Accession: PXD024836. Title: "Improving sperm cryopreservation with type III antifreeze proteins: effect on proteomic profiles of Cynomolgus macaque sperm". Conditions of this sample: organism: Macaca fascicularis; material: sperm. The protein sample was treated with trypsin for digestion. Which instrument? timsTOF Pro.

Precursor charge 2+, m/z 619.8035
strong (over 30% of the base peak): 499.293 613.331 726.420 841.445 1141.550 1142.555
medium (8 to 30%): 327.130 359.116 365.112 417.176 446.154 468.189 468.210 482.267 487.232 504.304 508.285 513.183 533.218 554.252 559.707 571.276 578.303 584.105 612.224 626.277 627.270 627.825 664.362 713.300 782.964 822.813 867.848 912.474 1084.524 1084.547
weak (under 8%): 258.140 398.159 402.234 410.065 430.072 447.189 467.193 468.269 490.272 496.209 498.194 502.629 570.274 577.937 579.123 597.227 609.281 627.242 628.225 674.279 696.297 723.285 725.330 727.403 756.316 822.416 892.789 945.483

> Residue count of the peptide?
It contains 13 residues.

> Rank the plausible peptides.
{"PGGDADLNPGIGR": "99%"}

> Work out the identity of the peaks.
y5 at 499.293, y6 at 613.331, y7 at 726.420, y8 at 841.445, y9 at 912.474, y11 at 1084.547, y12 at 1141.550, y12++ at 571.276, b4 at 327.130, b5 at 398.159, b6 at 513.183, b7 at 626.277, y5-NH3 at 482.267, b8-NH3 at 723.285, internal GDAD at 359.116, y12 iso1 at 1142.555

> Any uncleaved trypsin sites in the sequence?
No site was missed.

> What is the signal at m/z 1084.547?
The identity of the m/z 1084.547 peak is y11: the last 11 residues (GDADLNPGIGR), charge 1+.